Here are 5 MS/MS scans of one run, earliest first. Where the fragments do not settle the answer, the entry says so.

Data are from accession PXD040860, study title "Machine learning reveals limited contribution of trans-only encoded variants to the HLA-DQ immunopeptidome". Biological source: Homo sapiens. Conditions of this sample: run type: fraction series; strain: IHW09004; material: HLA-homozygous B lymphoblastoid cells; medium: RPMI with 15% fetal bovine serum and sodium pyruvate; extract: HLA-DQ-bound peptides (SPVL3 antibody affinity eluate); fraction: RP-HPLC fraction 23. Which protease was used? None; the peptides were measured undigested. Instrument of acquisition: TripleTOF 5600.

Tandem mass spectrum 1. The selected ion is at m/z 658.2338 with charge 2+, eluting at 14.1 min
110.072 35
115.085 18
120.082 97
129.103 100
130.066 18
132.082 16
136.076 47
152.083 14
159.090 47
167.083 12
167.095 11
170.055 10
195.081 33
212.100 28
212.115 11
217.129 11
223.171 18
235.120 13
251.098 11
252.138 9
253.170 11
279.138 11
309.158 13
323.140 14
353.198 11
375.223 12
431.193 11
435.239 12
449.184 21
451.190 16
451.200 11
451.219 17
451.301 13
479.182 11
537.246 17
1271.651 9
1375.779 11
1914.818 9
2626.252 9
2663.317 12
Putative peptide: no peptide assigned

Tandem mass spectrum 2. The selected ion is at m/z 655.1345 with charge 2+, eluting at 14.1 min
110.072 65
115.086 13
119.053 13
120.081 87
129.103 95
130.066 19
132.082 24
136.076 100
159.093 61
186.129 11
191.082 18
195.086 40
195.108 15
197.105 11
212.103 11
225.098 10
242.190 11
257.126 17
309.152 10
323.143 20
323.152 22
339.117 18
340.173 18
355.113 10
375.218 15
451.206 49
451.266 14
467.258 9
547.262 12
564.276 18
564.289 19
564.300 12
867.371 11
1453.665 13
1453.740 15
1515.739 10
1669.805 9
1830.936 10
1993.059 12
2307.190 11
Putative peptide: unidentified

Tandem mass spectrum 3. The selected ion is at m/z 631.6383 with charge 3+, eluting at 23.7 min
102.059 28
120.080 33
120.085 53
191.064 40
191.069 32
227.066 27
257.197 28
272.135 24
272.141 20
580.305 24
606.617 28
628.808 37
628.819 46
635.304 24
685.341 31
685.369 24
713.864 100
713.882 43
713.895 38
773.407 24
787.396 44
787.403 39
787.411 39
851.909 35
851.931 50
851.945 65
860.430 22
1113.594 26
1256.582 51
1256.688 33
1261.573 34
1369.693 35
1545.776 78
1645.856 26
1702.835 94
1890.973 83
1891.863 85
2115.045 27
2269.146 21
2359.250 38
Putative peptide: RDYRKFFQDIGFEDG
Est. probability: 0.90
Alternatives: none found
Modified residues: none
Error: +4.1 ppm
Protein match: Lysosomal phospholipase A and acyltransferase (PLA2G15, Q8NCC3)
Residues the ladder does not order: R1-D2, Y3-D9, D14-G15
Ion assignments: {"Imm-F": 120.080, "y(2)": 191.064, "b(2)": 272.135, "b(9)^2+": 628.808, "b(10)^2+": 685.341, "b(11)^2+": 713.864, "b(12)^2+": 787.396, "b(13)^2+": 851.931, "b(9)": 1256.582, "b(10)": 1369.693, "b(13)": 1702.835}

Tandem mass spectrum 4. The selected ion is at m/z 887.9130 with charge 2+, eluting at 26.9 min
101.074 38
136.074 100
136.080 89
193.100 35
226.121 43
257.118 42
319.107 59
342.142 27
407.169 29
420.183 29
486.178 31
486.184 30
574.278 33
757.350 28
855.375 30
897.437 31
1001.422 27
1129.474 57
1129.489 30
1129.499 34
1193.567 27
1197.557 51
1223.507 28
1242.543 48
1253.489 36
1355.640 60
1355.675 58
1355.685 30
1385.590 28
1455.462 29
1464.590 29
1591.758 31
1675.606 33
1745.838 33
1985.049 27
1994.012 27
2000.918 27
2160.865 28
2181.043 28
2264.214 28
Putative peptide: SGTHCLWTDQLLQGSE
Est. probability: 0.90
Alternatives: none found
Modified residues: none
Error: +6.9 ppm
Protein match: Metalloproteinase inhibitor 1 (TIMP1, P01033)
Residues the ladder does not order: S1-C5, L6-D9, Q13-E16
Ion assignments: {"Imm-Q": 101.074, "y(4)": 420.183, "b(5)": 486.178, "b(9)": 1001.422, "b(10)": 1129.474, "b(11)": 1242.543, "b(12)": 1355.640}

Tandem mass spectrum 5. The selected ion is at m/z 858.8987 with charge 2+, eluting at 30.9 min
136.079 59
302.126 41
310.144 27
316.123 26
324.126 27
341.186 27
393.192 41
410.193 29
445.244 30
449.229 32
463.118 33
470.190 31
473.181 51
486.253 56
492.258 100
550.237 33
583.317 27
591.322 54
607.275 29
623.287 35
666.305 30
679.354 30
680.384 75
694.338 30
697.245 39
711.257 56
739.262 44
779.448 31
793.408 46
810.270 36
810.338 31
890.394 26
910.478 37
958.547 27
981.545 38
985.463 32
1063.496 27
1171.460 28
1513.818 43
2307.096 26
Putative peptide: LNGTVHQEVSSDGTSW
Est. probability: 0.60
Alternatives: EAFSLFDKDGDGTITT (0.10); anything else (0.30)
The evidence is split between these peptides.
Ion assignments for the first candidate: {"y(3)": 393.192, "y(12)^2+": 666.305, "y(7)": 739.262}